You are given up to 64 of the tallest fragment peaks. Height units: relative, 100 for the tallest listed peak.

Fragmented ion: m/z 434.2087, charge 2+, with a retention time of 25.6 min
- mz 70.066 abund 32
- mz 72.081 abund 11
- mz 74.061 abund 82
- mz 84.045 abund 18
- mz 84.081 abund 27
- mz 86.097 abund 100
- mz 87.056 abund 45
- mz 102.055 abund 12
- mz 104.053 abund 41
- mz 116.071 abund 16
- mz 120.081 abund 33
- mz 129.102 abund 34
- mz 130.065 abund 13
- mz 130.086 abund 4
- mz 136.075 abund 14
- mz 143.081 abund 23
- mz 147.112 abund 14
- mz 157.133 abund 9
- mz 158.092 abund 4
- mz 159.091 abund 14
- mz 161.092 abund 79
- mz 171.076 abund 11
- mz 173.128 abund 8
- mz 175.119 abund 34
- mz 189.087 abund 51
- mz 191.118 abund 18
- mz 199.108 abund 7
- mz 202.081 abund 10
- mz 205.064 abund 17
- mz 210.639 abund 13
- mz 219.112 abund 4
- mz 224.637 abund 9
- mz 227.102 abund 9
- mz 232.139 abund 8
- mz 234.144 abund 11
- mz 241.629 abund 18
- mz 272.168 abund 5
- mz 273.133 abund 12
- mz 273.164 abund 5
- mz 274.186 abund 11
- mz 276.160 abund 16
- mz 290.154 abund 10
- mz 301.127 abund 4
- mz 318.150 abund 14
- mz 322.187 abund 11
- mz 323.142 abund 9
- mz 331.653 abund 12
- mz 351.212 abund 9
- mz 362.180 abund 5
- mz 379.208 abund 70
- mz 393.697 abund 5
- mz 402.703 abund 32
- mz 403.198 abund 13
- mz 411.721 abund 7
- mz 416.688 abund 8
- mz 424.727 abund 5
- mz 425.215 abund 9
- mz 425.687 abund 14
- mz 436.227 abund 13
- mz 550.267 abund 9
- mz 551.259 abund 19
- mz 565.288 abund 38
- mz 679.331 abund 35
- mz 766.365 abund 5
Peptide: TSNWGFR (confidence 0.99)
Formula: C39H54N12O11 | Monoisotopic mass: 866.4035 Da | Error: -0.8 ppm | Share of listed intensity explained: 42% | Bonds covered: 6 of 6 | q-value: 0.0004 | Protein: PDZ domain-containing protein (PSYICH_LOCUS8393, A0A9P0D251) | Location: 13-19 | Organism: Psylliodes chrysocephalus | Stretches of unproven order: none
Marked peaks: 74.061 a1; 87.056 imm. N; 120.081 imm. F; 158.092 y1-NH3; 159.091 imm. W; 161.092 a2; 171.076 b2-H2O; 175.119 y1; 189.087 b2; 322.187 y2; 331.653 y5-NH3^2; 362.180 y3-NH3; 379.208 y3; 565.288 y4; 679.331 y5; 766.365 y6

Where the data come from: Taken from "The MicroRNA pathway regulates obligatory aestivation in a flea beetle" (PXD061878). The sample originates from Psylliodes chrysocephalus. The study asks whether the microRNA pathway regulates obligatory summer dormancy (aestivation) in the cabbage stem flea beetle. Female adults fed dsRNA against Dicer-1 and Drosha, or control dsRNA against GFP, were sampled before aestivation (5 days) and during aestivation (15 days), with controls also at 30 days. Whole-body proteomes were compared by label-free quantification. Conditions of this sample: material: whole body, adult females (pool of 4). Cleavage enzyme: trypsin. Mass spectrometer: Q Exactive. Fragmentation method: HCD.